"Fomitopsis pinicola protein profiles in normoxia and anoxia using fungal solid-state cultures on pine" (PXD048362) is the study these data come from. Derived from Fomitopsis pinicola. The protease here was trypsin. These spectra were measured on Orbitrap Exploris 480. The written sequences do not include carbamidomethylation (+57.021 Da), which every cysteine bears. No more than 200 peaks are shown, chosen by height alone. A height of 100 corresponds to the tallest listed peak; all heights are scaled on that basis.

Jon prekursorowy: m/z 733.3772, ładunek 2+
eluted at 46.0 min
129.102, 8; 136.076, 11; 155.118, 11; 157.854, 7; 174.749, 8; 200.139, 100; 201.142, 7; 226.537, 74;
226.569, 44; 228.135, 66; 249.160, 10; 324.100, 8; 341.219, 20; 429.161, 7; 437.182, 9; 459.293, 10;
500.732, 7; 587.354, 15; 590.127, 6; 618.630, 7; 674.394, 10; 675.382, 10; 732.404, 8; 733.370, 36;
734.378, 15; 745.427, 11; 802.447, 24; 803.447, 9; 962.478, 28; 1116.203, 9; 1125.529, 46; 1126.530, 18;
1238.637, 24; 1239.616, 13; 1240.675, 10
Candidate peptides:
* NIIYCGASGAGLAAK (confident, 99%)
Molecular formula: C63H104N18O20S
Theoretical neutral mass: 1464.7395 Da
Error: +0.2 ppm
Share of listed intensity explained: 59%
Backbone bonds with an ion: 8 of 14
Precursor neutral mass: 1464.740 Da
Order taken from the database: N1-I2, G9-A10, G11-K15
Annotated peaks: 129.102 = y1-H2O | 136.076 = Y immonium | 200.139 = a2 | 201.142 = a2 M+1 | 228.135 = b2 | 324.100 = int(YC) | 341.219 = b3 | 459.293 = y5 | 587.354 = y7 | 674.394 = y8 | 745.427 = y9 | 802.447 = y10 | 803.447 = y10 M+1 | 962.478 = y11 | 1125.529 = y12 | 1126.530 = y12 M+1 | 1238.637 = y13